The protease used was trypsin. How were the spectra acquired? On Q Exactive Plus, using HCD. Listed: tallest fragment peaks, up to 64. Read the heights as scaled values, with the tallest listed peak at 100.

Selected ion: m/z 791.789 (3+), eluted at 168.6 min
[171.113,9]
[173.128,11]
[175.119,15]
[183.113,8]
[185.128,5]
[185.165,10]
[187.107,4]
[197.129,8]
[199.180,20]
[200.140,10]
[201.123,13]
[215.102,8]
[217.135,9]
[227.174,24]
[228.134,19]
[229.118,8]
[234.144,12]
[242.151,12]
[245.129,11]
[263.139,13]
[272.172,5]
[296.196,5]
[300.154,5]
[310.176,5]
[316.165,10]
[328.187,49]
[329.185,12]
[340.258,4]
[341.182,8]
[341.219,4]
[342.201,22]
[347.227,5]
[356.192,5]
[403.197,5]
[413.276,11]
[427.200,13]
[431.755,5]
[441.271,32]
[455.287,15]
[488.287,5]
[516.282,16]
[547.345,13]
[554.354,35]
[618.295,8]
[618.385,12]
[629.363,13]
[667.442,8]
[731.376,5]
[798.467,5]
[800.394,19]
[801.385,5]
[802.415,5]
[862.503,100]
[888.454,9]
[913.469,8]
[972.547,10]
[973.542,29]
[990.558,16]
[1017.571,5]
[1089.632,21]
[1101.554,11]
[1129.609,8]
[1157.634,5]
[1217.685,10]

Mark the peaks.
- y2, 234.14
- y3, 347.23
- y5, 547.35
- y6, 618.39
- y8, 862.50
- y8++, 431.76
- y9, 990.56
- y10, 1089.63
- y11, 1217.69
- b2, 215.10
- b3, 328.19
- b4, 441.27
- b5, 554.35
- b6, 667.44
- y9-H2O, 972.55
- y9-NH3, 973.54
- b3-H2O, 310.18
- a2, 187.11
- a4, 413.28
- int. SL-CO, 173.13
- int. SL-H2O, 183.11
- int. LL-CO, 199.18
- int. QV-CO, 200.14
- int. SL, 201.12
- int. IM-CO, 217.14
- int. LL, 227.17
- int. QV, 228.13
- int. DL, 229.12
- int. LQ, 242.15
- int. IM, 245.13
- int. PFA, 316.17
- int. LLI, 340.26
- int. LQV, 341.22
- int. DLL, 342.20
- int. QVQ, 356.19
- int. IMGT, 403.20
- int. DLLI, 455.29
- int. PFASL, 516.28
- int. PFASLI, 629.36

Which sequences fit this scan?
{"VDLLIIMGTSLQVQPFASLISK": 0.99}

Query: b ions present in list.
b2, b3, b4, b5 and b6.